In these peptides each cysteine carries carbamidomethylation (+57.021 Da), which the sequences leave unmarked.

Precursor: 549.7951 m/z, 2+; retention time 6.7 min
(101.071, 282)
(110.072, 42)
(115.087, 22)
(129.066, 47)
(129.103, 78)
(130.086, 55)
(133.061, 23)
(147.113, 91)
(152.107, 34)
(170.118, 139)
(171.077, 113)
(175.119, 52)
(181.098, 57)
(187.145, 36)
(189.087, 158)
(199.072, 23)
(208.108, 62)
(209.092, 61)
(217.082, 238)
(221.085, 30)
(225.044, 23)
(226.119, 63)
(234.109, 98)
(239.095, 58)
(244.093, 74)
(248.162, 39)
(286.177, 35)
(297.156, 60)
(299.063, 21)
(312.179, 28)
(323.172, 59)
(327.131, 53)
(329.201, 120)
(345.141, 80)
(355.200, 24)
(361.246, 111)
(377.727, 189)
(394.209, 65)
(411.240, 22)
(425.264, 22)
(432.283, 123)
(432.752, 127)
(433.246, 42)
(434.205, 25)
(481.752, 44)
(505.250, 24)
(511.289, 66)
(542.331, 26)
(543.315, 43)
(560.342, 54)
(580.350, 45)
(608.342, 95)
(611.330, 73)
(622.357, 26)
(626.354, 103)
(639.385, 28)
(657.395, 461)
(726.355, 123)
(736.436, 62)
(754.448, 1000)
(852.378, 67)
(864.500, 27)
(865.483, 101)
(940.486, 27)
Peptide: TDQPPQAK[+86.0368]K
Chance of being right: 90%
PTMs: hydroxyisobutyrylation on K8
Theoretical neutral mass: 1097.5717 Da
Precursor mass error: +3.6 ppm
Cleavages seen: 7 of 8
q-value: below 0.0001
From protein: Heat shock 70 kDa protein 4 (Hspa4, Q61316)
Observed mass: 1097.576 Da
Residues the ladder does not order: T1-D2
Fragment ions:
(101.071, 282) immonium Q
(110.072, 42) unassigned
(115.087, 22) unassigned
(129.066, 47) unassigned
(129.103, 78) y1-H2O
(130.086, 55) y1-NH3
(133.061, 23) unassigned
(147.113, 91) y1
(152.107, 34) unassigned
(170.118, 139) unassigned
(171.077, 113) unassigned
(175.119, 52) unassigned
(181.098, 57) unassigned
(187.145, 36) unassigned
(189.087, 158) a2
(199.072, 23) b2-H2O
(208.108, 62) unassigned
(209.092, 61) unassigned
(217.082, 238) b2
(221.085, 30) unassigned
(225.044, 23) unassigned
(226.119, 63) QP internal
(234.109, 98) unassigned
(239.095, 58) unassigned
(244.093, 74) DQ internal
(248.162, 39) unassigned
(286.177, 35) AK[+86.0368] internal
(297.156, 60) PQA internal
(299.063, 21) unassigned
(312.179, 28) unassigned
(323.172, 59) QPP internal
(327.131, 53) b3-H2O
(329.201, 120) y5²⁺
(345.141, 80) b3
(355.200, 24) unassigned
(361.246, 111) y2
(377.727, 189) y6²⁺
(394.209, 65) PPQA internal
(411.240, 22) unassigned
(425.264, 22) unassigned
(432.283, 123) y3
(432.752, 127) unassigned
(433.246, 42) y7-NH3²⁺
(434.205, 25) unassigned
(481.752, 44) unassigned
(505.250, 24) unassigned
(511.289, 66) PQAK[+86.0368] internal
(542.331, 26) y4-H2O
(543.315, 43) y4-NH3
(560.342, 54) y4
(580.350, 45) unassigned
(608.342, 95) PPQAK[+86.0368] internal
(611.330, 73) unassigned
(622.357, 26) unassigned
(626.354, 103) unassigned
(639.385, 28) unassigned
(657.395, 461) y5
(726.355, 123) unassigned
(736.436, 62) unassigned
(754.448, 1000) y6
(852.378, 67) unassigned
(864.500, 27) unassigned
(865.483, 101) y7-NH3
(940.486, 27) unassigned

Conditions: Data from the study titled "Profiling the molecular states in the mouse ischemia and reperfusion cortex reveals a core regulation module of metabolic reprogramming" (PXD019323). The sample under study is from Mus musculus. Digestion: trypsin. The fragmentation method was HCD, and the measurements were made on Q Exactive Plus.